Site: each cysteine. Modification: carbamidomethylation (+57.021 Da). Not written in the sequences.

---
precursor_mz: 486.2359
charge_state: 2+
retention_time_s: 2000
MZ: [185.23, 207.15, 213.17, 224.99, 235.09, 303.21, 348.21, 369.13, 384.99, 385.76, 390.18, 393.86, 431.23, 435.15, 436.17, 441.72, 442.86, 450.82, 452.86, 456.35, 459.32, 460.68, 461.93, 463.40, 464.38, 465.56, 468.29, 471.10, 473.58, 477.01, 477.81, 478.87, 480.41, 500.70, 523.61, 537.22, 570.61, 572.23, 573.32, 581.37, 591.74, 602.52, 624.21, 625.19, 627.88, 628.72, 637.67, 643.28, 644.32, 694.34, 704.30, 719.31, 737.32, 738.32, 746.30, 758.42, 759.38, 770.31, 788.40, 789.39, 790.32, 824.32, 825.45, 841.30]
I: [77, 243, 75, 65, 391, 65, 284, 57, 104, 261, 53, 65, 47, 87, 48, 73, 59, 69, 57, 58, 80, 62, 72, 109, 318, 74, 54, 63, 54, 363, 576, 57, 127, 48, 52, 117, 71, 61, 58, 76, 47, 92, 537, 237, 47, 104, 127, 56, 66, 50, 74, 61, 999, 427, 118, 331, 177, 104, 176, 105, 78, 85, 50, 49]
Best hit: AYLSFHAY (very high)
Modified residues: none
Formula: C48H62N10O12
Theoretical neutral mass: 970.4549 Da
Mass error: +2.4 ppm
Explained intensity: 43%
Backbone bonds with an ion: 4 of 7
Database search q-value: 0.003
Protein: Carboxypeptidase A6 (CPA6, Q8N4T0)
Location: 319-326
Protein's organism: Homo sapiens
Residues the ladder does not order: A1-Y2, H6-Y8
Peak assignments:
mz,ion
390.18,y3
537.22,y4
624.21,y5
737.32,y6
369.13,y6++
235.09,b2
348.21,b3
435.15,b4
207.15,a2
477.01,precursor-H2O++
625.19,y5 isotope
738.32,y6 isotope

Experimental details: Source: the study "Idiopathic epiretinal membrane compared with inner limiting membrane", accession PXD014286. Material from Homo sapiens was analysed. Digest: trypsin. How were the spectra acquired? On Orbitrap Fusion, using CID. Expect fragment mass errors of up to 0.5 m/z.